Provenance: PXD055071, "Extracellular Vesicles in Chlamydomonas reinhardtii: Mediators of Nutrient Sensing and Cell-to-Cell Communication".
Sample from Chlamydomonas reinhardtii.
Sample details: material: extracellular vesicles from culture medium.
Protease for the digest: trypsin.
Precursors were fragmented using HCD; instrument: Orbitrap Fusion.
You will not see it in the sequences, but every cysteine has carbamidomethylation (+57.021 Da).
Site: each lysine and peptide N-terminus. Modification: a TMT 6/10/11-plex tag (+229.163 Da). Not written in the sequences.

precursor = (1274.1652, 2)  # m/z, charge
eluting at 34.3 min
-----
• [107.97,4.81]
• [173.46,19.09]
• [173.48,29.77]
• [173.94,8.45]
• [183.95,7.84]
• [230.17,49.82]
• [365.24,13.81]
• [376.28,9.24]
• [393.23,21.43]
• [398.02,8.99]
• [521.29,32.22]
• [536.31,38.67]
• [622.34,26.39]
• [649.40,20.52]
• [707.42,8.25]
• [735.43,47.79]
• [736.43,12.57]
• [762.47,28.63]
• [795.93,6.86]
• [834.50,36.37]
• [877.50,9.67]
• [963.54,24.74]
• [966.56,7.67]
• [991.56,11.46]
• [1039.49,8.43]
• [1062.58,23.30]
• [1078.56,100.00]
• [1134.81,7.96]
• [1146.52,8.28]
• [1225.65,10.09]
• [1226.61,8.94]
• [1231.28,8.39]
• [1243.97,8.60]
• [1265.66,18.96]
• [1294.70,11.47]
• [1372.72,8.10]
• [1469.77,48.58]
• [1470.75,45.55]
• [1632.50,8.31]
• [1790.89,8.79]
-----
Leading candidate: YQTLVEDPFYANDLICK, probability 99%
Precursor mass error: +1.0 ppm; Explained intensity: 71%; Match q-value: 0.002; Protein's organism: Chlamydomonas reinhardtii; Neutral mass: 2546.316 Da; Stretches of unproven order: none
Fragment annotation: cleaved tag at 230.17, a1 at 365.24, y1 at 376.28, b1 at 393.23, b2 at 521.29, y2 at 536.31, b3 at 622.34, y3 at 649.40, b4 at 735.43, y4 at 762.47, b5 at 834.50, y5 at 877.50, b6 at 963.54, y6 at 991.56, y7 at 1062.58, b7 at 1078.56, y8 at 1225.65, p-NH3++ at 1265.66, y9 at 1372.72, y10 at 1469.77